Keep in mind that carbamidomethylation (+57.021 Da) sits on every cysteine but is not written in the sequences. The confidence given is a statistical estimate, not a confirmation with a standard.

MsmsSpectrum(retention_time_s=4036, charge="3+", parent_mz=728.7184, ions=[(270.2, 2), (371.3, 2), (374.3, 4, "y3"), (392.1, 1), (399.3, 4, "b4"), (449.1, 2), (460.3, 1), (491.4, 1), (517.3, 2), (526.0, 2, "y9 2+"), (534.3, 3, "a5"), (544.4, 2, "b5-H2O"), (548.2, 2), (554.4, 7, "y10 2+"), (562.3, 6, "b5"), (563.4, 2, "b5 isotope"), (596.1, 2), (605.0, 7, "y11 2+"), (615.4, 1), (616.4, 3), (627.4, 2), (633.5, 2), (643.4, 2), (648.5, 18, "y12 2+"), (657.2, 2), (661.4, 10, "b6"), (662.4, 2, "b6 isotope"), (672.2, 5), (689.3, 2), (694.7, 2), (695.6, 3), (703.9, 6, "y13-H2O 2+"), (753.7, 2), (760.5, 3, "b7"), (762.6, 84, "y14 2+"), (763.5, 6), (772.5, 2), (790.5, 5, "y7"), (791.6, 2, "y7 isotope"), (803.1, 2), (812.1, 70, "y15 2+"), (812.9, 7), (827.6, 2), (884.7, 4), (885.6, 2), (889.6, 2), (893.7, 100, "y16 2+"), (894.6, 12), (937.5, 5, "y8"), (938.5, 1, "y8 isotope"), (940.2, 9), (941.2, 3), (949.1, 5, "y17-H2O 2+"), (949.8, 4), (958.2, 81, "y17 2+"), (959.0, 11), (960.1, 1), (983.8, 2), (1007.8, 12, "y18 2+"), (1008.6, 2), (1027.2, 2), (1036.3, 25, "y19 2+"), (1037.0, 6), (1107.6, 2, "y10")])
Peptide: LGVEYVVESTGLFTEADKAR - 99%
Mods: none
Molecular formula: C97H154N24O33
Calculated mass: 2183.1110 Da
Cleavages seen: 14 of 19
Protein: Glyceraldehyde-3-phosphate dehydrogenase (gapC, Q43311)
Protein positions: 103-122
Neutral mass: 2183.133 Da
Residues the ladder does not order: T14-D17, K18-R20

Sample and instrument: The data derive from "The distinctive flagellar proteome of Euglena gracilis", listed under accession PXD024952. In terms of species, the sample is from Euglena gracilis. Recorded for this sample: strain: Z1; medium: Hutner's medium; material: flagellar fraction. The protease here was trypsin. Acquisition: CID on LTQ Orbitrap Velos. The fragment scans are low resolution (about ±0.5 m/z).